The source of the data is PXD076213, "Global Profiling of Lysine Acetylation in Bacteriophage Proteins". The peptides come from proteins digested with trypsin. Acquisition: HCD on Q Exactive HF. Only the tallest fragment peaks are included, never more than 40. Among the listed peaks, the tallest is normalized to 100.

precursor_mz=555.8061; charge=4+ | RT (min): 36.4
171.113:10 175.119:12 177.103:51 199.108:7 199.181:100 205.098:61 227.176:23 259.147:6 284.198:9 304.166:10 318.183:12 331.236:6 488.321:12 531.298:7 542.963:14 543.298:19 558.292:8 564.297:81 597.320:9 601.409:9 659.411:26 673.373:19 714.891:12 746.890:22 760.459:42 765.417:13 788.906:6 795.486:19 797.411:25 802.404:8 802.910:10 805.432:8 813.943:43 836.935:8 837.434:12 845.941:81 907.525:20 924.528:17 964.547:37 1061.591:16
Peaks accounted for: y1+ +R = 175.119, y4+ +TLV = 488.321, y5+ +L = 601.409, y7+ +GH = 795.486, y8+ +E = 924.528, y9+ +H = 1061.591, y9++ = 531.298, y12++ +GNL = 673.373, y13++ +M[Oxidation] = 746.890, y14++ +T = 797.411, y15++ +P = 845.941, y15+++ = 564.297, y16+++ +V = 597.320, b2+ +II = 227.176, b3+ +G = 284.198, y13-CH4SO++ = 714.891, y14-CH4SO++ = 765.417, y14-NH3++ = 788.906, y15-CH4SO++ = 813.943, y15-H2O++ = 836.935, y15-NH3++ = 837.434, a2+ = 199.181, int. IG = 171.113, int. PT = 199.108, int. GFV = 304.166, int. IGF = 318.183
Best match: IIGFVPTM[Oxidation]GNLHEGHLTLVR
Certainty: 0.99
PTMs: oxidation on M8 | Monoisotopic mass: 2219.1885 Da | Precursor error: +3.1 ppm | Explained intensity: 65% | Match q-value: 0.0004
Likely also present: FGFTSQIALK [z=2] - b2+ = 205.098, y3+ = 331.236, y6+ = 659.411, y7+ = 760.459, y8+ = 907.525, y9+ = 964.547